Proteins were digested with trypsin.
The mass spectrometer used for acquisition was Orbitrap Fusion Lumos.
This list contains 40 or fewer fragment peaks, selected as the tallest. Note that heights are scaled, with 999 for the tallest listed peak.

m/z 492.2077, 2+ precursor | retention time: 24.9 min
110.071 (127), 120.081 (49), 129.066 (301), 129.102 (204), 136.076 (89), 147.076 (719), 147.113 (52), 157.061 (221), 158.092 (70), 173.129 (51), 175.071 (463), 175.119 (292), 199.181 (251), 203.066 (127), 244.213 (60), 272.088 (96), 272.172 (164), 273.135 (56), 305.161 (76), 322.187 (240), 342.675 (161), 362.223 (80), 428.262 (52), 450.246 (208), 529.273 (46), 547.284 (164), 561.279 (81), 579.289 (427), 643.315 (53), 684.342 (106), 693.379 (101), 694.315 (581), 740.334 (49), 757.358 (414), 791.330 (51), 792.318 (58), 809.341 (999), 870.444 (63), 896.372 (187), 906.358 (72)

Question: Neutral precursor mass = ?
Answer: It comes to 982.401 Da, via (m/z − 1.00728) × 2.

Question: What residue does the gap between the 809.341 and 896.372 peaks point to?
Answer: Taking the difference yields 87.031, in agreement with serine (S), residue mass 87.032.

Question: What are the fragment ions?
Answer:
ion	m/z
y6	809.341
a2	147.076
y5	694.315
b2	175.071
y4	579.289
y1	175.119
y2	322.187
b2-18	157.061
y3	450.246
y7	896.372
internal SD	203.066
b3-18	272.088
y4-18	561.279
y2-17	305.161
y1-17	158.092
y6-17	792.318
y6-18	791.330
immonium F	120.081

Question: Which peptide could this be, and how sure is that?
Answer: SSDDEQFR, 0.99
Looks chimeric with: LINNQEPR, charge 2, m/z 492.27; its peaks: y2 272.172, y4 529.273, y5 643.315, y6 757.358, y7 870.444